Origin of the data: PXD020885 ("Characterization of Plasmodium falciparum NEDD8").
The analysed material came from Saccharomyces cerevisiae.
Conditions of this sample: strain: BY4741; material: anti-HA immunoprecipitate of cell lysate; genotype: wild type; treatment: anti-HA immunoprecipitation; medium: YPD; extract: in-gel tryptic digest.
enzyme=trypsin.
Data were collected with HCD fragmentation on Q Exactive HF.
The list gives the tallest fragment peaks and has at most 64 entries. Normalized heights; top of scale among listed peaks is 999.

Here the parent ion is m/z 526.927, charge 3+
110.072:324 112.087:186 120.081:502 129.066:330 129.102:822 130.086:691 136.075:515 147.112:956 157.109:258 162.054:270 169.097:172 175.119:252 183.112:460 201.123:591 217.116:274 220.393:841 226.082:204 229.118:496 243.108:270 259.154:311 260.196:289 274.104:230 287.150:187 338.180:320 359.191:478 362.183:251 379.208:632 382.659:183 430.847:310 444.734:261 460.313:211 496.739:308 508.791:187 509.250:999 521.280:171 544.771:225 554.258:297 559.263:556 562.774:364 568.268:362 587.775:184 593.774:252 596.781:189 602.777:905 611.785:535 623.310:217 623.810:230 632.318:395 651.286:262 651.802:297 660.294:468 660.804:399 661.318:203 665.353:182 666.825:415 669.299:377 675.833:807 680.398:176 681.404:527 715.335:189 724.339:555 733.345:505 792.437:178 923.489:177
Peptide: LDSPALELQSKPDK, carrying a calcium ion in place of two protons (+37.947 Da) at an undetermined site - toss-up
Precursor neutral mass: 1577.759 Da
Fragment assignments: 129.102 y1-H2O+, 130.086 y1-NH3+, 147.112 y1+, 201.123 a2+, 229.118 b2+, 359.191 y3+, 623.310 y11-H2O++, 623.810 y11-H2O++ M+1, 632.318 y11++, 666.825 y12-H2O++, 675.833 y12++, 724.339 y13-H2O++, 733.345 y13++